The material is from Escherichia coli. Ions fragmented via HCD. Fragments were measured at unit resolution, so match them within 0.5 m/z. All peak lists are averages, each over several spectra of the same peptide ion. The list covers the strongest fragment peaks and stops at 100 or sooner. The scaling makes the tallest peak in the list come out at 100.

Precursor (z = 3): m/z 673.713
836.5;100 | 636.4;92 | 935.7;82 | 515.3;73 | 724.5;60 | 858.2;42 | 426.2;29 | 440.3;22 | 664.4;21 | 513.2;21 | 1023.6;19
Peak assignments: 426.2 (b4-H2O), 513.2 (b5-H2O), 636.4 (y6), 836.5 (y8), 935.7 (y9)
Candidate peptides:
  ENVTSIIGNGVVLSPAAL(+6)MK (0.60)